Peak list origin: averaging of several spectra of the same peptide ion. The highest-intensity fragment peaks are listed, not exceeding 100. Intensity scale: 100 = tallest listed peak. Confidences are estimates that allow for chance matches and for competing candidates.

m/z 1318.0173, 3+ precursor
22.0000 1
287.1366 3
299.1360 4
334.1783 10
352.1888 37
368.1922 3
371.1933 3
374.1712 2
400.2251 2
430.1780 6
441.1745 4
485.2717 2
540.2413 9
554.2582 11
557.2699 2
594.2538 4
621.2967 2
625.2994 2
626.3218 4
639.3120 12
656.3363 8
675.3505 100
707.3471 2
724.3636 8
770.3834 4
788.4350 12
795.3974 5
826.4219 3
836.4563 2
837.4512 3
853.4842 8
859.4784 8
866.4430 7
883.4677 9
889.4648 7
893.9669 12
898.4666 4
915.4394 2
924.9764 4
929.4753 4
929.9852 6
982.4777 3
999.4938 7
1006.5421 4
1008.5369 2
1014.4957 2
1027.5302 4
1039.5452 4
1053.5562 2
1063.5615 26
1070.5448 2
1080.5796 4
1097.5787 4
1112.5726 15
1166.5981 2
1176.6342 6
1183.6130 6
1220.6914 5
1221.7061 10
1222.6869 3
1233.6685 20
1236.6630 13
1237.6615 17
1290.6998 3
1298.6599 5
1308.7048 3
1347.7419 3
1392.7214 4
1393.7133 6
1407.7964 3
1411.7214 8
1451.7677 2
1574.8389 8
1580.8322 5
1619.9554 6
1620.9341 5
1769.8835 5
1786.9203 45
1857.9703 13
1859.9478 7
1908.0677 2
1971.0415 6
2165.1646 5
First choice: GNSGGALVN(deam)LN(deam)GELIGIN(deam)TAILAPDGGNIGIGFAIPSNMVK, probability 90%
Calculated monoisotopic mass: 3951.0299 Da
Matched intensity: 54%
Source protein: Periplasmic serine endoprotease DegP (degP, P0C0V0)
Location: 234-274
Residues whose order the peaks leave open: G1-L7, N9-I15, G16-I21, P24-D25, G26-I29, P36-K41
Ions assigned:
- y6, 675.3505
- y7, 788.4350
- y8, 859.4784
- y9, 1006.5421
- y10, 1063.5615
- y11, 1176.6342
- y12, 1233.6685
- y16, 1574.8389
- y18, 1786.9203
- y18²⁺, 893.9669
- y19, 1857.9703
- y19²⁺, 929.4753
- y20, 1971.0415
- b7, 557.2699
- b8, 656.3363
- b15, 1411.7214
- y18-NH3, 1769.8835
- b7-NH3, 540.2413
- b8-NH3, 639.3120
- b10-H2O, 866.4430
- b15-H2O, 1393.7133
- internal PSN, 299.1360
- internal PSNM, 430.1780
- internal PDGGN, 441.1745
- internal PDGGNI, 554.2582
- y19²⁺ 13C, 929.9852

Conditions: The sample derives from Escherichia coli. The fragments were produced by HCD.